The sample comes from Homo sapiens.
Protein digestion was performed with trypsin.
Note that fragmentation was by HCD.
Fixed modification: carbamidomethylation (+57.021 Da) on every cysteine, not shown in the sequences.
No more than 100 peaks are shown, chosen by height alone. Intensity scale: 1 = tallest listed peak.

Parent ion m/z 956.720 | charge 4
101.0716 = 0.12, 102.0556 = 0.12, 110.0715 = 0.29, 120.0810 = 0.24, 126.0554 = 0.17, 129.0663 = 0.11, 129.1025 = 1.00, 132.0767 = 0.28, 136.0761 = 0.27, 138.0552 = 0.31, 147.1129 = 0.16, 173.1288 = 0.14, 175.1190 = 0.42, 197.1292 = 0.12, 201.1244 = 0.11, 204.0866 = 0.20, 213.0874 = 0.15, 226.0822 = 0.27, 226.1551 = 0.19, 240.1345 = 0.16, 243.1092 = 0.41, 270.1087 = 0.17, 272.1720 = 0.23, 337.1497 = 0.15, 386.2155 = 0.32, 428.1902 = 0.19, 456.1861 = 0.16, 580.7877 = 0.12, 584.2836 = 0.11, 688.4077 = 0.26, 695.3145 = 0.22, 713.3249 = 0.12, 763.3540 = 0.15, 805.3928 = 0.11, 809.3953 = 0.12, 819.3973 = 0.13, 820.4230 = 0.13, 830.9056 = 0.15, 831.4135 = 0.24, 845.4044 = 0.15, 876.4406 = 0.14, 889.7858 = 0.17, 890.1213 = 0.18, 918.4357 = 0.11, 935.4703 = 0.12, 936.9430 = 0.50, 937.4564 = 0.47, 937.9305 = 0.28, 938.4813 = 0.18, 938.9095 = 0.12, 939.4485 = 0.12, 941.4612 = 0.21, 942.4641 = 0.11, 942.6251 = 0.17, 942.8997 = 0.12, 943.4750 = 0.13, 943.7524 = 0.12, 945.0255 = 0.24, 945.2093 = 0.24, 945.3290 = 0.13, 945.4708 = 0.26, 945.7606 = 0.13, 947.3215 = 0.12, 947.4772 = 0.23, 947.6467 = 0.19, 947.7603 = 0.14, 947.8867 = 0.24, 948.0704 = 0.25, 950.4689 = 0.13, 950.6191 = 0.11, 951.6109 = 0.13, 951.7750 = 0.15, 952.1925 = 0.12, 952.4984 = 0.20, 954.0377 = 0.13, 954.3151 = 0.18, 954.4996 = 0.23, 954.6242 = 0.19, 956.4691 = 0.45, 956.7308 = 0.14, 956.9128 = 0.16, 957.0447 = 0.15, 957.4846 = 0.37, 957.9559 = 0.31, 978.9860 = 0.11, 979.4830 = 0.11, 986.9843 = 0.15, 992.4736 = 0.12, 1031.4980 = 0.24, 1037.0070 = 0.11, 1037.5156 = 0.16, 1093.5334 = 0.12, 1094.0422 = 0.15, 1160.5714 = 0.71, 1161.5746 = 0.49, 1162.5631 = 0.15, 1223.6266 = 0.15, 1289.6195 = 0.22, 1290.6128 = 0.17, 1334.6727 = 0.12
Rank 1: NQKPKPENQDESELLTVPDGWKEPAFSKEDNPR at M+1
Conf.: very likely, 85%
Alternatives: something else [long shot, 15%]
PTMs: none
Formula: C166H256N46O58
Calculated monoisotopic mass: 3821.8497 Da
Share of listed intensity explained: 34%
Backbone bonds with an ion: 12 of 32
Source protein: KRR1 small subunit processome component homolog (KRR1, Q13601)
Position in protein: 20-52
Taxon: Homo sapiens
Order taken from the database: N1-Q2, K3-L14, T16-V17, P18-D19, G20-K22, P24-A25, S27-D30
What each peak is: 101.0716: imm Q, 102.0556: imm E, 120.0810: imm F, 175.1190: y1, 226.0822: b2-NH3, 243.1092: b2, 270.1087: internal PDG, 272.1720: y2, 386.2155: y3, 456.1861: internal PDGW, 580.7877: y10++, 584.2836: b15+++, 713.3249: internal PDGWKE, 819.3973: b14++, 830.9056: y14++, 831.4135: y14++ 13C, 845.4044: y7, 936.9430: y16++, 956.4691: precursor++++, 992.4736: y8, 1037.0070: y18++, 1037.5156: y18++ 13C, 1093.5334: y19++, 1094.0422: y19++ 13C, 1160.5714: y10, 1161.5746: y10 13C, 1162.5631: b10-NH3, 1289.6195: y11, 1290.6128: y11 13C